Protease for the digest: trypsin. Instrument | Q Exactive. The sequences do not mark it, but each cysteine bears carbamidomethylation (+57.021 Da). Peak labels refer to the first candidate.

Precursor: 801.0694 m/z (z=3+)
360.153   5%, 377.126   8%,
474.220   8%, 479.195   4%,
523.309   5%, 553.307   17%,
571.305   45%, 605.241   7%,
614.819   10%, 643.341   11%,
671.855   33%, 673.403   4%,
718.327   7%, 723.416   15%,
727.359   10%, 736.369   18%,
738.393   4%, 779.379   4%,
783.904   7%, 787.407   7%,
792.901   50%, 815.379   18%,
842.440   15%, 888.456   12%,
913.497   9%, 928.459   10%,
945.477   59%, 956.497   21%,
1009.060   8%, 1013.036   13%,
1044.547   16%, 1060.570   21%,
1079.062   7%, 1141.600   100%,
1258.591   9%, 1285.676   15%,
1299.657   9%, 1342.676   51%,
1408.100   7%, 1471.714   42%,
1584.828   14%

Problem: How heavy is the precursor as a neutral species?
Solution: 2400.186 Da [(m/z − 1.00728) × 3].

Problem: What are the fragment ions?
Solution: 787.407 (y7), 888.456 (y8 +T), 945.477 (y9 +G), 1044.547 (y10 +V), 1141.600 (y11 +P), 571.305 (y11++), 614.819 (y12++ +S), 1342.676 (y14 +GG), 1471.714 (y15 +E), 736.369 (y15++), 792.901 (y16++ +L), 842.440 (y17++ +V), 956.497 (y19++ +DL), 1013.036 (y20++ +L), 605.241 (b5), 718.327 (b6 +L), 928.459 (y9-NH3), 727.359 (y15-H2O++), 783.904 (y16-H2O++)

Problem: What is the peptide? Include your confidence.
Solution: MNMLDLVLEGGSPVGTDNGKTPR
P(correct): 99%
Close rivals: none in contention

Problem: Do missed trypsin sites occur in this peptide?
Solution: 1, namely after K20.

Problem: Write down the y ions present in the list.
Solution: y7, y8, y9, y10, y11, y12, y14, y15, y16, y17, y19 and y20.